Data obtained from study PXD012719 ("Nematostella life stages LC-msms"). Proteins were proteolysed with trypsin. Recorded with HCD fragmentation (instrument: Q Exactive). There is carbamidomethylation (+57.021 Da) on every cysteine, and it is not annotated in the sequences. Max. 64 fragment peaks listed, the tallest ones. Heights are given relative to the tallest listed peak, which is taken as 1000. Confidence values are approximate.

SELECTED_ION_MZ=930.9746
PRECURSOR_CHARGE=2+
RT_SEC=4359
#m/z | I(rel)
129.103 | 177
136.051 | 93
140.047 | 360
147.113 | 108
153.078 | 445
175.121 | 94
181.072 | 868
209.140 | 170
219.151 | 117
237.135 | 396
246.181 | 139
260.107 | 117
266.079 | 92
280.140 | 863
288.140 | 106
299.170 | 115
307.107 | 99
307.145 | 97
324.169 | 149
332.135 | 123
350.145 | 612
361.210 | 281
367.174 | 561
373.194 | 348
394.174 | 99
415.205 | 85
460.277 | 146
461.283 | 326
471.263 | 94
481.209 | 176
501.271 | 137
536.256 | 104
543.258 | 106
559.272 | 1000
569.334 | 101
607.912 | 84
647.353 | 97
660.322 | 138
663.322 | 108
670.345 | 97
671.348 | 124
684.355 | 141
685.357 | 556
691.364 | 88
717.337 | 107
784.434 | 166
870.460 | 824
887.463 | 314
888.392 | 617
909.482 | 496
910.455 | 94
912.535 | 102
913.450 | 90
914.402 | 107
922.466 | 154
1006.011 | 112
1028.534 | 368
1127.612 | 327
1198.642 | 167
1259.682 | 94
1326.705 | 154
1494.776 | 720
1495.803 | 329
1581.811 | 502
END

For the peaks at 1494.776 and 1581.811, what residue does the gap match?
Observed 87.035, residue mass 87.032, matched to serine (S).

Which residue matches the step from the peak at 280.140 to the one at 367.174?
The gap equals 87.034 and corresponds to serine (S), which has a residue mass of 87.032.

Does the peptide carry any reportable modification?
Yes (carbamylation on the N-terminus).

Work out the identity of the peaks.
147.113: y1 +K; 559.272: y5; 660.322: y6 +T; 870.460: y8 +PL; 1028.534: y10 +GT; 1127.612: y11 +V; 1198.642: y12 +A; 1326.705: y14 +GA; 1494.776: y16 +PA; 1581.811: y17 +S; 181.072: b1 +(carb)-H; 280.140: b2 +V; 367.174: b3 +S; 663.322: b7; 129.103: y1-H2O; 691.364: b15-H2O++; 153.078: a1; 922.466: parent-NH3++; 299.170: int GAAV

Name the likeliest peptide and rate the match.
1. (carb)-HVSPAGAAVGTPLTPDEAK | probable

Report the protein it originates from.
Bifunctional purine biosynthesis protein ATIC (NEMVEDRAFT_v1g170139, A7SFU6), residues 270 to 288.

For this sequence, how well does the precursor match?
Theoretical m/z = 930.9761, thus error = -1.7 ppm.